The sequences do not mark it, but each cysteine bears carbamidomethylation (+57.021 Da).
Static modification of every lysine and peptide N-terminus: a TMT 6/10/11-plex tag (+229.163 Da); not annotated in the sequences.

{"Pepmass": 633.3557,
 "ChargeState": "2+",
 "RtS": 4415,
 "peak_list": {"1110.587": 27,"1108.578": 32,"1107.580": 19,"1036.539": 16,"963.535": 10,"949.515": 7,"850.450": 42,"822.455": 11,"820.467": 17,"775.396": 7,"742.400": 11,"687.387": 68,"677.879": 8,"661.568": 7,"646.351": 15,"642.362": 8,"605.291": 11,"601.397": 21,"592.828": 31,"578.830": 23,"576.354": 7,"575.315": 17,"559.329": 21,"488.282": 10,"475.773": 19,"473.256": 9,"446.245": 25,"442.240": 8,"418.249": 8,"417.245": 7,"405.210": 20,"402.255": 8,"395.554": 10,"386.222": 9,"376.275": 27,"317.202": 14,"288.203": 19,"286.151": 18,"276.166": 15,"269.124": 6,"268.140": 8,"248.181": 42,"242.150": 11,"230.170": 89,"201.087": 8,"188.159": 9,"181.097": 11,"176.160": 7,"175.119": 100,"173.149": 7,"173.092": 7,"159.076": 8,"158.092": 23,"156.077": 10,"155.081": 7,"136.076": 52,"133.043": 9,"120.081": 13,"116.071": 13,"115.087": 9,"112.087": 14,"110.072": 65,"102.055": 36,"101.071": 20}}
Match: SELQYIQR (confident, 99%)
Mods: only the fixed ones
Molecular formula: C53[13C]4H93N14[15N]O17
Calculated monoisotopic mass: 1264.6978 Da
Mass error: -0.8 ppm
Bond coverage: 7 of 7
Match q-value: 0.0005
Source protein: GEM-interacting protein (Gmip, Q6PGG2)
Protein positions: 220-227
Precursor neutral mass: 1264.697 Da
Residues the ladder does not order: none
Annotation: {"y(1)": 175.119, "y(6)": 820.467, "y(7)": 949.515, "b(1)": 317.202, "b(2)": 446.245, "b(3)": 559.329, "b(4)": 687.387, "b(5)": 850.450, "b(6)": 963.535, "y(1)-NH3": 158.092, "y(2)-NH3": 286.151, "a(2)": 418.249, "a(5)": 822.455, "LQY internal": 405.210, "immonium Q": 101.071, "immonium E": 102.055, "immonium R-NH3": 112.087, "immonium Y": 136.076, "tag ion": 230.170}

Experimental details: Sample organism: Mus musculus. Conditions of this sample: material: primary lung fibroblasts; tmt channels: control, hypoosmotic, hyperosmotic, low temperature, high temperature (duplicates) mixed in one run. The sample was digested using trypsin. MS2 spectra: HCD, acquired on Q Exactive.